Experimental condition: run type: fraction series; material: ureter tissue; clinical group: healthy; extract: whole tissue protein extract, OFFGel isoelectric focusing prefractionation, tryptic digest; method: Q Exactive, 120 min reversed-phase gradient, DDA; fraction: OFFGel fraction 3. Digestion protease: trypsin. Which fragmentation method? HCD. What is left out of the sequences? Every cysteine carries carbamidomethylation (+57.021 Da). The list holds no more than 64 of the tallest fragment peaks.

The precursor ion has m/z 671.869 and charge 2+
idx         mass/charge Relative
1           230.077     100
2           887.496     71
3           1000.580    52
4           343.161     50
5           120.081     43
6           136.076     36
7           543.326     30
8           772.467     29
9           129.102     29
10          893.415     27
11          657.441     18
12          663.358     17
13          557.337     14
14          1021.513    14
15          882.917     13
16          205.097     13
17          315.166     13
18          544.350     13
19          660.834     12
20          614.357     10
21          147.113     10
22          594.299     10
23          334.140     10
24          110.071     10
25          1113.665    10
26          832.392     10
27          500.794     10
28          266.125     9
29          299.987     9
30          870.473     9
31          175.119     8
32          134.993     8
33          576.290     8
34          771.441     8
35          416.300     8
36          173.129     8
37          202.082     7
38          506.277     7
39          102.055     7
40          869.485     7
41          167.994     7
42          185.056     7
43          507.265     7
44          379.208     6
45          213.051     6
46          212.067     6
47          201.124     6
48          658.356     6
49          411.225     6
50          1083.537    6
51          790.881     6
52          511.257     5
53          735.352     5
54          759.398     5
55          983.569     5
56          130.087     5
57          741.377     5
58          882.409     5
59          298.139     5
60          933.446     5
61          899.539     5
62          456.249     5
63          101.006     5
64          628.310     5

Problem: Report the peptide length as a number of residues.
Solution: A total of 11 residues.

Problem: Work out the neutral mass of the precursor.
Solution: 1341.723 Da = 2 × (m/z − 1.00728).

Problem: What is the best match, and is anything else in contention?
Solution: DNLLDDLQRLK, probability 0.99

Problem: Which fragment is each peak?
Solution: 147.113 -> y1, 416.300 -> y3, 657.441 -> y5, 772.467 -> y6, 887.496 -> y7, 1000.580 -> y8, 500.794 -> y8^2, 1113.665 -> y9, 557.337 -> y9^2, 614.357 -> y10^2, 230.077 -> b2, 343.161 -> b3, 456.249 -> b4, 1083.537 -> b9, 129.102 -> y1-H2O, 130.087 -> y1-NH3, 869.485 -> y7-H2O, 870.473 -> y7-NH3, 212.067 -> b2-H2O, 213.051 -> b2-NH3, 202.082 -> a2, 315.166 -> a3, 663.358 -> parent-NH3^2

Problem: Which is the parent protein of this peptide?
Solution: Desmin (DES, P17661), residues 181 to 191.

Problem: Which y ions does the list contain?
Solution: y1, y3, y5, y6, y7, y8, y9 and y10.

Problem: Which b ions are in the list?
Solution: b2, b3, b4 and b9.

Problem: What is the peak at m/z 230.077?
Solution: m/z: 230.077 | Ion: b2 | Description: the first 2 residues (DN), charge 1+